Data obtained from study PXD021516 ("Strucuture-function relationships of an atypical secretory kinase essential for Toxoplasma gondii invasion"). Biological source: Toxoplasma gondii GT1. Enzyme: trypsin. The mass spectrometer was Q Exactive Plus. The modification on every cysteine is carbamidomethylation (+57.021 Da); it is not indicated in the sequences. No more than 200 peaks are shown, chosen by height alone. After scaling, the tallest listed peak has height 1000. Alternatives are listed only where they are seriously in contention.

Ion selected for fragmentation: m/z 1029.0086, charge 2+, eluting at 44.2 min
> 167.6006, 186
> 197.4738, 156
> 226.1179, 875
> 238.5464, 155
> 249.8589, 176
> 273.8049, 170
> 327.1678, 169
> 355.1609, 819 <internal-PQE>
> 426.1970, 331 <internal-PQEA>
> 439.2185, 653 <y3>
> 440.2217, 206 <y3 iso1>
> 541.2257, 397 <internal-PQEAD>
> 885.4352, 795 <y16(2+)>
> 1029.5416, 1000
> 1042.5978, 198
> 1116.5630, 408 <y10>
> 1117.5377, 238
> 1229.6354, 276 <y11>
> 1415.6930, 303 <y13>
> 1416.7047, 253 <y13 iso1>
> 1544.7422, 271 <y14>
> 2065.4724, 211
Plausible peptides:
- TSVPQEADLSSGAYLVYEK (fairly high)
Mods: none
Monoisotopic mass: 2056.0001 Da
Precursor error: +1.3 ppm
Backbone bonds with an ion: 6 of 18
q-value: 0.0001
Protein's organism: Toxoplasma gondii